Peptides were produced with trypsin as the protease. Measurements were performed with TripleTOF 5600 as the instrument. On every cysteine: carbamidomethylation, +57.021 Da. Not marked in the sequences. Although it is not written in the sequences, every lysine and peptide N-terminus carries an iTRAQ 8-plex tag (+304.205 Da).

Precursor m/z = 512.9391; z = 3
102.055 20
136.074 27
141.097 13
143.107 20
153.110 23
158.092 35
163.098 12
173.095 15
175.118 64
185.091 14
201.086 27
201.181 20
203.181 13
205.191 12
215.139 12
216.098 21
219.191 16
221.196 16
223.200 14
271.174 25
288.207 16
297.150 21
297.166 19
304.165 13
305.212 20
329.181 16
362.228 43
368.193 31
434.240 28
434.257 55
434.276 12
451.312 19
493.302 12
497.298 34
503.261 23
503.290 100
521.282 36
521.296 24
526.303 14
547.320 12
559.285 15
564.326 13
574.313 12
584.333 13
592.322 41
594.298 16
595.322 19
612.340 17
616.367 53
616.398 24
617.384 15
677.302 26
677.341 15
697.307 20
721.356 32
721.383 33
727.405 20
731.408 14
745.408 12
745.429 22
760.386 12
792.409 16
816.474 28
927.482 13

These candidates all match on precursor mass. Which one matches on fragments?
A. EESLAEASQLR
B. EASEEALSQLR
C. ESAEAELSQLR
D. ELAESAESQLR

Option C: ESAEAELSQLR. b and y ions matched in the spectrum: 4 for A, 7 for B, 10 for C and 4 for D.

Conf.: high
Labelled peaks:
imm. E	102.055
y1-NH3	158.092
y1	175.118
y2-NH3	271.174
y2	288.207
intact tag	305.212
int(LSQ)	329.181
b1	434.257
a2	493.302
y4	503.290
b2	521.282
a3	564.326
b3-H2O	574.313
b3	592.322
y5	616.367
b4	721.356
y6-H2O	727.405
y6	745.429
b5	792.409
y8-H2O	927.482